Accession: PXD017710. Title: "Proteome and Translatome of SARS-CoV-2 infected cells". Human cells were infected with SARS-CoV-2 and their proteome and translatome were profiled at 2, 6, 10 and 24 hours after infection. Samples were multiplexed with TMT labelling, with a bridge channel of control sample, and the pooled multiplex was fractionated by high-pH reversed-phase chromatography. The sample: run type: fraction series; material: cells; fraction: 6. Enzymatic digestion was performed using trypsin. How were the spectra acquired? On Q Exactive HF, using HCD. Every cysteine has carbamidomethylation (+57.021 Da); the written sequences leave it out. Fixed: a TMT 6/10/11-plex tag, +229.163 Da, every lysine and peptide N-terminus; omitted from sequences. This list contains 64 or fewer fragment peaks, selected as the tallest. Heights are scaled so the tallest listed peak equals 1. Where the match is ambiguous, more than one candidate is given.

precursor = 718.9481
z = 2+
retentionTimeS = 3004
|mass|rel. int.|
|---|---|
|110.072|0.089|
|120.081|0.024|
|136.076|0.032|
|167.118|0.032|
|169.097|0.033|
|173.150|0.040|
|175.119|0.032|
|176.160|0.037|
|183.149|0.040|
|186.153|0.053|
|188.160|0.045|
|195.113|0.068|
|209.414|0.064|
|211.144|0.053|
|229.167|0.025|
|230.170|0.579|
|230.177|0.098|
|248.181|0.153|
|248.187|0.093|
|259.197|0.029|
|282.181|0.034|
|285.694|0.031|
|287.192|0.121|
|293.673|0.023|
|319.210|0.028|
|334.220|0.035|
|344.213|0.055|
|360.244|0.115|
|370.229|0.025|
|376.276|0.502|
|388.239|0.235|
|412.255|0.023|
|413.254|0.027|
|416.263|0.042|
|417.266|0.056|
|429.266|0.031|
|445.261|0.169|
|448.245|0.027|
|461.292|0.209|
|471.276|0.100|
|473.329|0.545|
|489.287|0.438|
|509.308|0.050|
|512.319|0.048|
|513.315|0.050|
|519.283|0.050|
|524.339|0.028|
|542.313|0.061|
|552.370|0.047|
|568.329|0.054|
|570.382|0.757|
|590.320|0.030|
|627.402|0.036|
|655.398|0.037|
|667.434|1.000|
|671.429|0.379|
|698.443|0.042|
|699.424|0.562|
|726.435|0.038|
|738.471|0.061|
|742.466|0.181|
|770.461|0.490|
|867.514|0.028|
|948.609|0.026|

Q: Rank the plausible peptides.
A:
1. GTTPLAPPPK (99%)

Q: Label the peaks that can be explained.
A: 376.276 [y1] | 473.329 [y2] | 570.382 [y3] | 667.434 [y4] | 738.471 [y5] | 948.609 [y7] | 287.192 [b1] | 388.239 [b2] | 489.287 [b3] | 699.424 [b5] | 770.461 [b6] | 867.514 [b7] | 552.370 [y3-H2O] | 370.229 [b2-H2O] | 471.276 [b3-H2O] | 568.329 [b4-H2O] | 259.197 [a1] | 360.244 [a2] | 461.292 [a3] | 671.429 [a5] | 742.466 [a6] | 167.118 [int PP-CO] | 169.097 [int AP] | 183.149 [int PL-CO] | 195.113 [int PP] | 211.144 [int PL] | 282.181 [int PLA] | 230.170 [tag ion]

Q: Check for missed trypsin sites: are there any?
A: None.

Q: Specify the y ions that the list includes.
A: y1, y2, y3, y4, y5 and y7.

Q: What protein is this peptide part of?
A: RalBP1-associated Eps domain-containing protein 1 (REPS1, Q96D71), residues 692 to 701.

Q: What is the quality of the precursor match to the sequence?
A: m/z (calc) = 718.9475; error = +0.8 ppm.